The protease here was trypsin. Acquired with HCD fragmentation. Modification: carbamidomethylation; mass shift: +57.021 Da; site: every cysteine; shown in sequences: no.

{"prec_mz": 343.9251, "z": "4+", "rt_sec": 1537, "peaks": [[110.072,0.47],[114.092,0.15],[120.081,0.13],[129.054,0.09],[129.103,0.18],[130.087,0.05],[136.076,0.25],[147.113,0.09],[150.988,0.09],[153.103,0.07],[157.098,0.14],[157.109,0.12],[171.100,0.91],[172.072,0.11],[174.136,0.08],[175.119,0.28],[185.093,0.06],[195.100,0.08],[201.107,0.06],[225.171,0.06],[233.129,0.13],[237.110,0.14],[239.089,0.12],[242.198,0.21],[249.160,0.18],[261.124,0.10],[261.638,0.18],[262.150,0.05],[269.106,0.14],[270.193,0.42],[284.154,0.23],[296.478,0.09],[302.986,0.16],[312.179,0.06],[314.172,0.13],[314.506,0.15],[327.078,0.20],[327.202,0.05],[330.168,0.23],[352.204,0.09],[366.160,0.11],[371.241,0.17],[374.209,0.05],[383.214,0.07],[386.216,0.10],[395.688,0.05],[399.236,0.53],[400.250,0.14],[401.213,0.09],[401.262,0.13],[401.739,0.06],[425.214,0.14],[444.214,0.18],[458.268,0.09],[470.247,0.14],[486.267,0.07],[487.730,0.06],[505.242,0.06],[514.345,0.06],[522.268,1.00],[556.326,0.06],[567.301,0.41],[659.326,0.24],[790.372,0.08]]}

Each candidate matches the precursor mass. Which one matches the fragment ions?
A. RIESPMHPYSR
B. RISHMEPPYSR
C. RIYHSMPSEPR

Answer: A (RIESPMHPYSR). b and y ions matched: 15 for A, 6 for B and 3 for C.

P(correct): 99%
Peak annotations: 175.119 is y1 +R | 262.150 is y2 +S | 425.214 is y3 +Y | 522.268 is y4 +P | 261.638 is y4^2+ | 659.326 is y5 +H | 330.168 is y5^2+ | 790.372 is y6 +M | 395.688 is y6^2+ | 444.214 is y7^2+ +P | 296.478 is y7^3+ | 487.730 is y8^2+ +S | 270.193 is b2 +RI | 399.236 is b3 +E | 486.267 is b4 +S | 157.109 is y1-H2O | 505.242 is y4-NH3 | 242.198 is a2 | 371.241 is a3 | 157.098 is internal-SP-CO | 185.093 is internal-SP | 233.129 is internal-PY-CO | 261.124 is internal-PY | 269.106 is internal-MH | 366.160 is internal-PMH | 110.072 is imm. H | 136.076 is imm. Y